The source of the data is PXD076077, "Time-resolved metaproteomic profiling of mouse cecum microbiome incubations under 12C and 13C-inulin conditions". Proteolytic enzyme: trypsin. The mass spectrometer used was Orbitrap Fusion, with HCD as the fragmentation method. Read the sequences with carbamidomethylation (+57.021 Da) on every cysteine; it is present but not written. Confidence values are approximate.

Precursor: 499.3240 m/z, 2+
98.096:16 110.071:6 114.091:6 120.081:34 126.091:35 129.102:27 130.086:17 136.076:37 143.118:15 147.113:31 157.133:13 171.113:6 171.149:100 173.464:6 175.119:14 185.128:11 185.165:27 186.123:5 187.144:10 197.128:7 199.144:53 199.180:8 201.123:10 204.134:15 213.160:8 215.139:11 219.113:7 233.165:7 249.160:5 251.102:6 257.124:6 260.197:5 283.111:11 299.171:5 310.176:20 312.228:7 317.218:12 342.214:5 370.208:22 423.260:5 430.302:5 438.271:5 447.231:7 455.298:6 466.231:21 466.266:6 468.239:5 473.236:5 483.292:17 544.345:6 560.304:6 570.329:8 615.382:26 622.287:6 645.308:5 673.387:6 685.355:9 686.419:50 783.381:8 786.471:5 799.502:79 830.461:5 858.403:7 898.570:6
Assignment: VVIAANLIGK, probability 0.99
PTMs: none | Formula: C46H84N12O12 | Mass error: +0.3 ppm | Cleavages seen: 9 of 9 | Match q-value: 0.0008 | Order not shown by the fragments: none
Peak assignments: 147.113 is y1 | 204.134 is y2 | 317.218 is y3 | 430.302 is y4 | 544.345 is y5 | 615.382 is y6 | 686.419 is y7 | 799.502 is y8 | 898.570 is y9 | 199.144 is b2 | 312.228 is b3 | 129.102 is y1-H2O | 130.086 is y1-NH3 | 186.123 is y2-H2O | 171.149 is a2 | 143.118 is int IG-CO | 157.133 is int IA-CO | 171.113 is int IG | 185.128 is int IA | 185.165 is int VI-CO | 213.160 is int VI | 257.124 is int AAN | 299.171 is int ANL | 370.208 is int IAAN